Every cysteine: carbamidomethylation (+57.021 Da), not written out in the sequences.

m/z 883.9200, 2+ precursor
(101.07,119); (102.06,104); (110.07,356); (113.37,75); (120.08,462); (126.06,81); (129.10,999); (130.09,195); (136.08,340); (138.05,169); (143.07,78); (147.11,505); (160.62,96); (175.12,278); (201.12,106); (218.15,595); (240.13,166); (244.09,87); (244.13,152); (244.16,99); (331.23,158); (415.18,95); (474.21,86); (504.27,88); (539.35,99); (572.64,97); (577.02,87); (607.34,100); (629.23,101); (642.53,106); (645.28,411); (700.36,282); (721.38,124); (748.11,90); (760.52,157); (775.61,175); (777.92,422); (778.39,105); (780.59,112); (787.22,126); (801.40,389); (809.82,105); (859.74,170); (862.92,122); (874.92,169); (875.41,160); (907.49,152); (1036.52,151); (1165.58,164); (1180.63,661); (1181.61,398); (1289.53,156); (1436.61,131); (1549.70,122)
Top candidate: KDTEQEESVNEFLAK [90%]
Matched intensity: 48%
From protein: cAMP-dependent protein kinase catalytic subunit gamma (PRKACG, P22612)
Residues: 8-22
Order taken from the database: K1-D2, T3-E4, S8-V9
Fragment ions: 147.11 = y1; 218.15 = y2; 331.23 = y3; 607.34 = y5; 721.38 = y6; 907.49 = y8; 1036.52 = y9; 1165.58 = y10; 244.13 = b2; 474.21 = b4; 1289.53 = b11; 645.28 = b11++; 1436.61 = b12; 1549.70 = b13; 129.10 = y1-H2O; 130.09 = y1-NH3; 201.12 = y2-NH3; 874.92 = precursor-H2O++; 875.41 = precursor-NH3++; 101.07 = imm. Q; 102.06 = imm. E; 120.08 = imm. F

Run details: The sample was prepared from Homo sapiens. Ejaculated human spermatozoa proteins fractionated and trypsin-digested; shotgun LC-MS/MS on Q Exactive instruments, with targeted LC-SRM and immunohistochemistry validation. The sample: material: ejaculated spermatozoa. The digestion used trypsin. Fragmentation: HCD.